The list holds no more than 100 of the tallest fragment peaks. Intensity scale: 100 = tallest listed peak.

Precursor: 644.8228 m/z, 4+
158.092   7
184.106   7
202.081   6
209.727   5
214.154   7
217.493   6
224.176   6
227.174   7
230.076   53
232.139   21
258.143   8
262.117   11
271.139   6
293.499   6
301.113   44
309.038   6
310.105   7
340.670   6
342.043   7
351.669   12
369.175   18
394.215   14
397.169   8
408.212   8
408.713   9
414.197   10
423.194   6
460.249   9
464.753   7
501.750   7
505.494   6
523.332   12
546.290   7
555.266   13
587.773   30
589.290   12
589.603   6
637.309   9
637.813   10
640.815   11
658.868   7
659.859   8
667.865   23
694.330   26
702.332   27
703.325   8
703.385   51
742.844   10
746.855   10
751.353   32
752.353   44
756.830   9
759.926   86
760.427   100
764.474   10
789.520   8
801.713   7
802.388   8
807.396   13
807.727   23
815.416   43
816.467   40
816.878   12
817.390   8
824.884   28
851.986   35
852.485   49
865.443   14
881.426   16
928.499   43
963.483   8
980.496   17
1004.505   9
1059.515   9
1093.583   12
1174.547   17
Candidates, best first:
1. [+57.0215]-VNFHFILFNNVDGHLYELDGR	more likely than not, 65%
2. VNFH[+57.0215]FILFNNVDGHLYELDGR	less likely, 10%
Ion assignments for the first candidate: 232.139 -> y2+ | 460.249 -> y4+ | 589.290 -> y5+ | 752.353 -> y6+ | 865.443 -> y7+ | 501.750 -> y8++ | 1059.515 -> y9+ | 1174.547 -> y10+ | 587.773 -> y10++ | 637.309 -> y11++ | 694.330 -> y12++ | 751.353 -> y13++ | 824.884 -> y14++ | 881.426 -> y15++ | 807.396 -> y20+++ | 271.139 -> b2+ | 555.266 -> b4+ | 702.332 -> b5+ | 351.669 -> b5++ | 815.416 -> b6+ | 408.212 -> b6++ | 928.499 -> b7+ | 464.753 -> b7++ | 158.092 -> y1-NH3+ | 742.844 -> y13-NH3++ | 423.194 -> internal DGHL | 637.813 -> y11++ iso1 | 807.727 -> y20+++ iso1

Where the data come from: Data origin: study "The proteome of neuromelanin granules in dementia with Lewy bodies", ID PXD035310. Material from Homo sapiens was analysed. Digestion of the proteins employed trypsin. Spectra from Orbitrap Fusion Lumos, fragmentation method HCD.